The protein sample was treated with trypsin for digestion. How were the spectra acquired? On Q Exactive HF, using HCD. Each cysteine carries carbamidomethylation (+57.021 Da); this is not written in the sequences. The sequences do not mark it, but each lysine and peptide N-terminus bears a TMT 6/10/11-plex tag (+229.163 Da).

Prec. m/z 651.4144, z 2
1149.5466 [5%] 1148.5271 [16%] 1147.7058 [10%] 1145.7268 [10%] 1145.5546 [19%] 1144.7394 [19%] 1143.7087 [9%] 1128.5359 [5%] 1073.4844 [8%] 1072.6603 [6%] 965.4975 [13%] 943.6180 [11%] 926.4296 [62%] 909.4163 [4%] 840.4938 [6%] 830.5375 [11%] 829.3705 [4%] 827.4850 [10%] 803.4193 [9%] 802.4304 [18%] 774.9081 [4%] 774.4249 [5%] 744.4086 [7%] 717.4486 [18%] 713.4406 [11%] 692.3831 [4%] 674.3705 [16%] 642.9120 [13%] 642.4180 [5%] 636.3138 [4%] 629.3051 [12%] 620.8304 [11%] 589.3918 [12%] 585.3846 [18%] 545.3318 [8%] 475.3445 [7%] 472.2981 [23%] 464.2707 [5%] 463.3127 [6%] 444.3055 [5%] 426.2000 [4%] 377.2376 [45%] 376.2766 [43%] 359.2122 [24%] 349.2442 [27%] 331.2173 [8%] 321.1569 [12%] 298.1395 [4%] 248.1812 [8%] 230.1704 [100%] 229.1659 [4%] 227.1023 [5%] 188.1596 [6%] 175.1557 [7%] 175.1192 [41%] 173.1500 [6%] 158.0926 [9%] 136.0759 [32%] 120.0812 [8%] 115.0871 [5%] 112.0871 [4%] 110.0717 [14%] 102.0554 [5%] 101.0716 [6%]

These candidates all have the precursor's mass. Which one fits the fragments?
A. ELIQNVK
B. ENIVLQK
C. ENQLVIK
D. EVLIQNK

ELIQNVK, candidate A. Matches (b and y ions) = 11 for A, 3 for B, 3 for C and 3 for D.

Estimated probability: 99%
Ions assigned: 101.0716: Imm-Q | 102.0554: Imm-E | 230.1704: intact tag | 331.2173: a1 | 359.2122: b1 | 376.2766: y1 | 444.3055: a2 | 472.2981: b2 | 475.3445: y2 | 585.3846: b3 | 589.3918: y3 | 642.4180: precursor-H2O²⁺ | 713.4406: b4 | 717.4486: y4 | 827.4850: b5 | 830.5375: y5 | 943.6180: y6
Probable second peptide in the scan: FPAEQYYR (2+, m/z 651.84): 175.1192: y1 | 545.3318: b3 | 629.3051: y4 | 674.3705: b4 | 802.4304: b5 | 965.4975: b6